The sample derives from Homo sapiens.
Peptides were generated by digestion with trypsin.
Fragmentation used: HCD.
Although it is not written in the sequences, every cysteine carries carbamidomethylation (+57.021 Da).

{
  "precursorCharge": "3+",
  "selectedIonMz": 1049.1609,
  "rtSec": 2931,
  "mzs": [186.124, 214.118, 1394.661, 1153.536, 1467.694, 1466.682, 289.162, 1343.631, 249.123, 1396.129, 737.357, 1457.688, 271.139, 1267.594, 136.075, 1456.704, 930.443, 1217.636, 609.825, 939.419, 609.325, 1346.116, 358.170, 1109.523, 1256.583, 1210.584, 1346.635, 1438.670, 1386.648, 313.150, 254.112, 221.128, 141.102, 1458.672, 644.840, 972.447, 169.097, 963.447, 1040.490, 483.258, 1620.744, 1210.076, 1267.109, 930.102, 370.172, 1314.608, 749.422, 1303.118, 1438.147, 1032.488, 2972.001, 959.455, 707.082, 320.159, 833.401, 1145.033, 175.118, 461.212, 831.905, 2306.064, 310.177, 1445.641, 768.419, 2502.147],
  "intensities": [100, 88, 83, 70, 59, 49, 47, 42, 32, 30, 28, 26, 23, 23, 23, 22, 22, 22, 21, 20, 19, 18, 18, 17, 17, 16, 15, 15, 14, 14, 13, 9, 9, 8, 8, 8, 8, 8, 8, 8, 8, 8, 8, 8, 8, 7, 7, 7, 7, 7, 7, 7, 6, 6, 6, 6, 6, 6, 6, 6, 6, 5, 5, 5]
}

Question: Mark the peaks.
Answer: y1 at 175.12; y2 at 289.16; y4 at 461.21; y6 at 737.36; y8 at 939.42; y10 at 1109.52; y11 at 1256.58; y12 at 1343.63; y13 at 1456.70; y17²⁺ at 1040.49; y19 at 2306.06; y19²⁺ at 1153.54; y20²⁺ at 1210.08; y21²⁺ at 1267.11; y23²⁺ at 1346.12; y24²⁺ at 1394.66; y26²⁺ at 1466.68; b2 at 214.12; b3 at 271.14; b4 at 358.17; y16-NH3²⁺ at 963.45; y19-NH3²⁺ at 1145.03; y26-H2O²⁺ at 1457.69; b3-NH3 at 254.11; a2 at 186.12; int. PSAN at 370.17; int. PSANI at 483.26; imm(Y) at 136.08; y20²⁺ iso1 at 1210.58

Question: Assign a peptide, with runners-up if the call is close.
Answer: NVGSPSANIPEHWHYISFGLSDLYGDNR (prob. 99%)

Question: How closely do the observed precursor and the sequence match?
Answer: Calculated m/z 1049.1636 implies an error of -2.6 ppm.

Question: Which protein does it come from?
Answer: Suppressor of fused homolog (SUFU, Q9UMX1), residues 76 to 103.